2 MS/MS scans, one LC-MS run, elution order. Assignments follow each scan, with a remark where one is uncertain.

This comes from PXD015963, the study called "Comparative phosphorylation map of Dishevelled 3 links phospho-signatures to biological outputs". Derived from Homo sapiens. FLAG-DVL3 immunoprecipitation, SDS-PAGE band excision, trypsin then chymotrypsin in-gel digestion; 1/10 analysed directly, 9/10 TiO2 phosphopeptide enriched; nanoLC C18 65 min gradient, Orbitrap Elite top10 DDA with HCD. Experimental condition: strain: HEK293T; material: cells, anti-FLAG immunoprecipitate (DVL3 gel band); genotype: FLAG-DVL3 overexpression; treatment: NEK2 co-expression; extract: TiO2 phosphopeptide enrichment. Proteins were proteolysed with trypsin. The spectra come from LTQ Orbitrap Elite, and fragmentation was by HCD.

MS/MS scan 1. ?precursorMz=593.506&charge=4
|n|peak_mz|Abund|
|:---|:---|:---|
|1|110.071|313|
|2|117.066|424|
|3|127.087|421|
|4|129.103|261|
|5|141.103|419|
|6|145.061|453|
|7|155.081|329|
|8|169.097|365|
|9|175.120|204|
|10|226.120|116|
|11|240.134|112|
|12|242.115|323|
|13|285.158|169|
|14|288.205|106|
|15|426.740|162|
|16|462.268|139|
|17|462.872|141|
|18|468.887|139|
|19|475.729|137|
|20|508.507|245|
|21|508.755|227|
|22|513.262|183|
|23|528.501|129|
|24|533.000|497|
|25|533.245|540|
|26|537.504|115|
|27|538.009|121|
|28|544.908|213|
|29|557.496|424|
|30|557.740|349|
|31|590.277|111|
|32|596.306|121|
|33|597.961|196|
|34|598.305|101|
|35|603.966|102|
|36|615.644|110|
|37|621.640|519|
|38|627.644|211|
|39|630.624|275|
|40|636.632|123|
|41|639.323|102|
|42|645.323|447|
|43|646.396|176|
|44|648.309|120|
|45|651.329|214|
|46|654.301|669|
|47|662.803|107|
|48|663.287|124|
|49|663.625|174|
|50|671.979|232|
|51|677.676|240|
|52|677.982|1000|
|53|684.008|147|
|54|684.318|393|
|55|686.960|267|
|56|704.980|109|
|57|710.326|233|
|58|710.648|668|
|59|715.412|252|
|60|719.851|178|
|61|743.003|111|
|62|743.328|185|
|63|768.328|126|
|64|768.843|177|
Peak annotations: 175.120 (y1), 288.205 (y2), 462.268 (y4), 646.396 (y6), 475.729 (y8++), 663.287 (y16+++), 686.960 (y17+++), 710.648 (y18+++), 743.003 (y19+++), 557.496 (y19++++), 145.061 (b2), 242.115 (b3), 715.412 (y7-H3PO4), 426.740 (y8-H3PO4++), 117.066 (a2), 226.120 (internal GPA), 240.134 (internal PAA), 110.071 (imm(H)), 663.625 (y16+++ isotope)
Candidate peptides:
  SGPAAS(ph)EHSHRSHHS(ph)LASSLR | uncertain
  SGPAASEHS(ph)HRSHHS(ph)LASSLR | outside chance
  SGPAASEHSHRS(ph)HHS(ph)LASSLR | outside chance
These differ only in where the modification sits.
Protein match: Segment polarity protein dishevelled homolog DVL-3 (DVL3, Q92997)

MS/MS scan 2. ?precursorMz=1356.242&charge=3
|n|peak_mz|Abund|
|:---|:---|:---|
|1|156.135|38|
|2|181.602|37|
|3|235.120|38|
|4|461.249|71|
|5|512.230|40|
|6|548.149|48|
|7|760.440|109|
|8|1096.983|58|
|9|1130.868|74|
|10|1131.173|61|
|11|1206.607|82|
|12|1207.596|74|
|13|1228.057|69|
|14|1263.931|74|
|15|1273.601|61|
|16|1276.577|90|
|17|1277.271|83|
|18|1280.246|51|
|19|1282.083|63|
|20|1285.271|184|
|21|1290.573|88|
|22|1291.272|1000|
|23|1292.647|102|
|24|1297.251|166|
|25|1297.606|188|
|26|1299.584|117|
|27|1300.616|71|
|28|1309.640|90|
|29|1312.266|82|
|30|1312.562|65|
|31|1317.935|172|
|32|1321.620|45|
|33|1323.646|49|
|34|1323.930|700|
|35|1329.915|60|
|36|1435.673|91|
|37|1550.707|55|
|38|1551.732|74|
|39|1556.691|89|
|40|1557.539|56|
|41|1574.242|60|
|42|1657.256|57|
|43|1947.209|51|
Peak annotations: 461.249 (y4), 760.440 (y7), 1206.607 (y11), 1321.620 (y12), 1435.673 (y13), 1550.707 (y14), 1299.584 (y25++), 1290.573 (y25-H2O++)
Candidate peptides:
  T(ph)GGIGDSRPPS(ph)FHPHAGGGSQENLDNDTETDSLVSAQR | outside chance
  T(ph)GGIGDS(ph)RPPSFHPHAGGGSQENLDNDTETDSLVSAQR | outside chance
  TGGIGDS(ph)RPPS(ph)FHPHAGGGSQENLDNDTETDSLVSAQR | outside chance
  T(ph)GGIGDSRPPSFHPHAGGGS(ph)QENLDNDTETDSLVSAQR | outside chance
These differ only in where the modification sits.